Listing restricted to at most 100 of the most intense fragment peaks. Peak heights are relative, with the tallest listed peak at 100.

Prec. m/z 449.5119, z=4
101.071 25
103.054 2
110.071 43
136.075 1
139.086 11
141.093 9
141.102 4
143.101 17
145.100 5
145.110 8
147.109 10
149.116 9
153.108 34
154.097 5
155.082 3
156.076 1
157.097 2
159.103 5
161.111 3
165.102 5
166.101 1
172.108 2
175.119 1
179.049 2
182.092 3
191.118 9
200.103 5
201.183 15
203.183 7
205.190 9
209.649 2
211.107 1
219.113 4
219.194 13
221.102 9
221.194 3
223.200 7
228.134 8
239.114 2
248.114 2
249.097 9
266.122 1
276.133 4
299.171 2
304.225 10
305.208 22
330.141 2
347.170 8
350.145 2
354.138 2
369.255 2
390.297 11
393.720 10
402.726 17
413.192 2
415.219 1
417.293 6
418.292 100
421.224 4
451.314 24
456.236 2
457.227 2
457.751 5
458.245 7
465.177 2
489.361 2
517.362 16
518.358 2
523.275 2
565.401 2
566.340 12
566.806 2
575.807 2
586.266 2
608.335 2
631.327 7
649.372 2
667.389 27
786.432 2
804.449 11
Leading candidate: [iTRAQ8plex]-LVQAFQHTDK[iTRAQ8plex]
Reliability: confident
Molecular formula: C67[13C]14H131N21[15N]2O22
Monoisotopic mass: 1794.0249 Da
Precursor mass error: -3.6 ppm
Matched intensity: 62%
Backbone bonds with an ion: 7 of 9
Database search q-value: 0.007
Taxon: Ctenopharyngodon idella
Order taken from the database: A4-Q6
Fragment assignments:
451.31 → y1
566.34 → y2
667.39 → y3
804.45 → y4
402.73 → y4++
575.81 → y7++
418.29 → b1
517.36 → b2
649.37 → y3-H2O
786.43 → y4-H2O
393.72 → y4-H2O++
457.75 → y5-H2O++
458.25 → y5-NH3++
566.81 → y7-H2O++
631.33 → y8-NH3++
390.30 → a1
489.36 → a2
172.11 → QA-CO internal
191.12 → AF-CO internal
200.10 → QA internal
219.11 → AF internal
221.10 → HT-H2O internal
228.13 → VQ internal
239.11 → HT internal
266.12 → QH internal
276.13 → FQ internal
299.17 → VQA internal
347.17 → QAF internal
354.14 → HTD internal
413.19 → FQH internal
101.07 → imm(Q)
110.07 → imm(H)
305.21 → whole tag

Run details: Enzyme: trypsin. Instrument: Q Exactive.